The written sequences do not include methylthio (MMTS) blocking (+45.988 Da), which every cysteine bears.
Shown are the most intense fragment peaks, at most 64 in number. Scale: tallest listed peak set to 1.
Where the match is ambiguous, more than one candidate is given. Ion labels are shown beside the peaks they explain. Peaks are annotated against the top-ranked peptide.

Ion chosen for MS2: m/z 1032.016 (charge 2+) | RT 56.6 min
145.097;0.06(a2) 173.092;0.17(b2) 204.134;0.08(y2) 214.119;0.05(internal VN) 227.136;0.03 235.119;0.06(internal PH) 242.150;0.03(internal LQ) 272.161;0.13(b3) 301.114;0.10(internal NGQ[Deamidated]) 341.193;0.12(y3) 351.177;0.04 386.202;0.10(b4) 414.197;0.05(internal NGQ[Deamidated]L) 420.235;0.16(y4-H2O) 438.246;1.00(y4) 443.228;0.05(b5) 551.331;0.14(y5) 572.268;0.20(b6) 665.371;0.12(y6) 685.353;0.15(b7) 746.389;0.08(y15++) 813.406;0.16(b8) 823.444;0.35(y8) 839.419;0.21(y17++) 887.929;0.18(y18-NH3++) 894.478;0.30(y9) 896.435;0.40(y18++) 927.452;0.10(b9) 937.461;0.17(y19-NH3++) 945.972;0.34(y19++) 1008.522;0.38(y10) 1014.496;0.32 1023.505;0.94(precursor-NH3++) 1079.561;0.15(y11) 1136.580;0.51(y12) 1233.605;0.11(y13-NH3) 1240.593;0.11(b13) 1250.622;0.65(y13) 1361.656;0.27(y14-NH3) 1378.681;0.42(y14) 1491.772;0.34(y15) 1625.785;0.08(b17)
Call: TAVNGQ[Deamidated]LQNGANAGTNLPHGK (98%)
PTMs: deamidation on Q6
Chemical formula: C85H139N29O31
Bond coverage: 17 of 20
Observed mass: 2062.017 Da

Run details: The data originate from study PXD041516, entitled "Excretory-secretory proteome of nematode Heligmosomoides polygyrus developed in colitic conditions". Sample from Heligmosomoides polygyrus bakeri. Conditions of this sample: material: excretory-secretory products; time: L4 stage (6 days post infection). Digestion protease: trypsin. The instrument in this experiment was LTQ Orbitrap Elite.